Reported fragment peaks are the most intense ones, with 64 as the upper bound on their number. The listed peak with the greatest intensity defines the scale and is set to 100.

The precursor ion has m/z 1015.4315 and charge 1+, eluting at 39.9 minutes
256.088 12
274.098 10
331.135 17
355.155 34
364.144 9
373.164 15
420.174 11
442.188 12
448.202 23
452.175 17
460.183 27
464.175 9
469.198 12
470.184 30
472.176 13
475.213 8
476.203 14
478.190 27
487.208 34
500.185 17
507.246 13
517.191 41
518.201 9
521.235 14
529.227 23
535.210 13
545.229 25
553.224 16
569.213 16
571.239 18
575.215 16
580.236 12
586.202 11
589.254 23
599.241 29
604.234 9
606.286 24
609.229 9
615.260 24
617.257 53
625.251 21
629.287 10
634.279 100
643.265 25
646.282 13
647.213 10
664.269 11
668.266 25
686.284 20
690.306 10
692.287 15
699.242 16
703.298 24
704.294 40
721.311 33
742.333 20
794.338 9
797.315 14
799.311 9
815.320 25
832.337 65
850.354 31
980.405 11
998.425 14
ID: DASVNFSEF (99%)
Formula: C45H62N10O17
Mass error: -5.1 ppm
Matched intensity: 49%
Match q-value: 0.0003
Assignments: 529.227 (y4) | 643.265 (y5) | 742.333 (y6) | 274.098 (b3) | 373.164 (b4) | 487.208 (b5) | 634.279 (b6) | 721.311 (b7) | 850.354 (b8) | 364.144 (y3-H2O) | 625.251 (y5-H2O) | 355.155 (b4-H2O) | 469.198 (b5-H2O) | 470.184 (b5-NH3) | 617.257 (b6-NH3) | 703.298 (b7-H2O) | 704.294 (b7-NH3) | 832.337 (b8-H2O) | 606.286 (a6) | 998.425 (precursor-NH3) | 478.190 (internal-NFSE)

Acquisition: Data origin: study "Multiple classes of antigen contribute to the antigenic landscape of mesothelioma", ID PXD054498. The sample material stems from Homo sapiens. The sample: material: pleural effusion cells; clinical group: epithelioid malignant pleural mesothelioma; extract: HLA class I peptides (W6/32 immunoprecipitation). The experiment did not involve protease digestion of the sample. Instrument used: Bruker Daltonics timsTOF series.